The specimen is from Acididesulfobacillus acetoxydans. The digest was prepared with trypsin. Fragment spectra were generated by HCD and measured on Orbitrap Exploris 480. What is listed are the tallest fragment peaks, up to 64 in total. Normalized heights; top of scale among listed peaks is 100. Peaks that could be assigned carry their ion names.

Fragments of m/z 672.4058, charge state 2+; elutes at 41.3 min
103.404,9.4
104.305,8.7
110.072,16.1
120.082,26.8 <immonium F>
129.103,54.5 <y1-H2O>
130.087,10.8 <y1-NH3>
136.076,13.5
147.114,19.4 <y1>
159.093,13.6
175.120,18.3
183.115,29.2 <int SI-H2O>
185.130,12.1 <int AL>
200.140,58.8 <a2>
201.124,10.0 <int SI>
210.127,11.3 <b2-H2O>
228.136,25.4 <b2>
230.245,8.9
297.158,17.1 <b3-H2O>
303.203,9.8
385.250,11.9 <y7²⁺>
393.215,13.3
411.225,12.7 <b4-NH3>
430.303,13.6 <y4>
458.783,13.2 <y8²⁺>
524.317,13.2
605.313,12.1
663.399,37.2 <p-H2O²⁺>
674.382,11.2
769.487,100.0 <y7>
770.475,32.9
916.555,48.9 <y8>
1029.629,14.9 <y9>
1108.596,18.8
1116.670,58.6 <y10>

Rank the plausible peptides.
QVSIFPLEALVK
Estimated probability: 99%
Next best: none close

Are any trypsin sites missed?
None.

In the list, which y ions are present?
y1, y4, y7, y8, y9 and y10.

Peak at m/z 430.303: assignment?
Ion y4 is the peak at m/z 430.303: the last 4 residues (ALVK), charge 1+.